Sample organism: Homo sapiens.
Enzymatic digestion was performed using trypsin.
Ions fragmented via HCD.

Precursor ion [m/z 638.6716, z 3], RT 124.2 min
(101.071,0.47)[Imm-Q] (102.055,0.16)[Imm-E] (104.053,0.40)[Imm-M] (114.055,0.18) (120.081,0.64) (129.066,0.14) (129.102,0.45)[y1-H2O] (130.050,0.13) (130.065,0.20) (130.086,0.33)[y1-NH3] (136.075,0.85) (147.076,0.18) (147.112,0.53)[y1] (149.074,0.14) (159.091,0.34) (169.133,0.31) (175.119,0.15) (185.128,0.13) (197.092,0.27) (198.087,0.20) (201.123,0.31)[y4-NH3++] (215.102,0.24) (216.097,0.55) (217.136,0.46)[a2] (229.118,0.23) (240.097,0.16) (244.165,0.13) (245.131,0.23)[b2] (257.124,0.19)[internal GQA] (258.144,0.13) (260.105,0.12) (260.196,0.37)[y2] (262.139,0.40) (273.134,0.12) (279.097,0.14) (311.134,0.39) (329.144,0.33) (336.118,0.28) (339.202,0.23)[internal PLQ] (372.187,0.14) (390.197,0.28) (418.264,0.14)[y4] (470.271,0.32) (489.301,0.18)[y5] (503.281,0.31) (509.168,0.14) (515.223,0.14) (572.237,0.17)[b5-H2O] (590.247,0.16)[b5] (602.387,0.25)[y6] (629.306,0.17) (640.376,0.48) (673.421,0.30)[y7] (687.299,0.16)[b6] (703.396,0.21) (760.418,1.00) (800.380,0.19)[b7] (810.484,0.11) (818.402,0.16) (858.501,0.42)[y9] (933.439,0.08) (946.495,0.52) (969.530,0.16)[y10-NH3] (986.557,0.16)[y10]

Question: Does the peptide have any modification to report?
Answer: No, none to report.

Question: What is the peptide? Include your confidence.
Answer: IMETDPLQQGQALASALK (prob. 99%)